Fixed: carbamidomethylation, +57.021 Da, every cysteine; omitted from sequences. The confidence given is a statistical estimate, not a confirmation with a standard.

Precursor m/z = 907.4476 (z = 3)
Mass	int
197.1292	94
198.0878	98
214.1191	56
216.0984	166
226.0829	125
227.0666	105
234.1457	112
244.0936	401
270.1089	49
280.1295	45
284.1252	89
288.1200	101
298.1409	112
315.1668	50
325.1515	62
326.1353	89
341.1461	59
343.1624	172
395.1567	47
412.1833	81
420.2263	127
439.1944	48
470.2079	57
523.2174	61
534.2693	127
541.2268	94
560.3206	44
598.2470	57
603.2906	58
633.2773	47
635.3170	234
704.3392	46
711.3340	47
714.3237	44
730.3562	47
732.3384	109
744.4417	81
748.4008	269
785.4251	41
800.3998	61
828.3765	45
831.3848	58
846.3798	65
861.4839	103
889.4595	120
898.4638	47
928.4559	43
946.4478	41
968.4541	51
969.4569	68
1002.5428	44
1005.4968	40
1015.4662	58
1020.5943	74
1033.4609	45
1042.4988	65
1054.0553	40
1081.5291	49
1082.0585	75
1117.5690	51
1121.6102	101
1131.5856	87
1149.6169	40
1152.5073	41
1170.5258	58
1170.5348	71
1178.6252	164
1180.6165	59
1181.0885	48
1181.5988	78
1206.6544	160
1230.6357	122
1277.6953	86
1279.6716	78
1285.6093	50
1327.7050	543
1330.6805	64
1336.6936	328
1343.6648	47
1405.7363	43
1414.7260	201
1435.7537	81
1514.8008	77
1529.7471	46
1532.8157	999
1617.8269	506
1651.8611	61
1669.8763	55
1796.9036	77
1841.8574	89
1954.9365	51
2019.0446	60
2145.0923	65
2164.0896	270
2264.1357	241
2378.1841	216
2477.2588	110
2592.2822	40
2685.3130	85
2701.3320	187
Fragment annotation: 234.1457 y2, 420.2263 y3, 534.2693 y4, 635.3170 y5, 748.4008 y6, 861.4839 y7, 1121.6102 y9, 1178.6252 y10, 1279.6716 y11, 1336.6936 y12, 1435.7537 y13, 1532.8157 y14, 1669.8763 y15, 2019.0446 y18, 1082.0585 y20++, 2264.1357 y21, 2378.1841 y22, 2477.2588 y23, 2592.2822 y24, 244.0936 b2, 343.1624 b3, 1514.8008 y14-H2O, 1651.8611 y15-H2O, 2145.0923 y20-H2O, 1181.0885 y22-NH3++, 226.0829 b2-H2O, 227.0666 b2-NH3, 325.1515 b3-H2O, 326.1353 b3-NH3, 439.1944 b4-H2O, 541.2268 b5-NH3, 598.2470 b6-NH3, 1033.4609 b10-H2O, 1170.5258 b11-H2O, 1841.8574 b18-H2O, 1954.9365 b19-H2O, 216.0984 a2, 315.1668 a3, 197.1292 internal PV, 214.1191 internal VN, 1181.5988 y22-NH3++ M+1
Candidate peptides:
1. QDVNTGSFTTHPVGTGPYILTNWSK | confident
Elemental formula: C122H182N32O39; Calculated mass: 2719.3242 Da; Bond coverage: 19 of 24; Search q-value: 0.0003

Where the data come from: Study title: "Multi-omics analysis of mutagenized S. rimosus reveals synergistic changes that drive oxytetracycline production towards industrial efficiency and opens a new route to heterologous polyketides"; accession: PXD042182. Origin (species): Streptomyces rimosus subsp. rimosus. Conditions of this sample: material: cells. Peptides were generated by digestion with trypsin. Instrument: Q Exactive HF. The software merged each recognised isotope cluster into one peak at charge 1.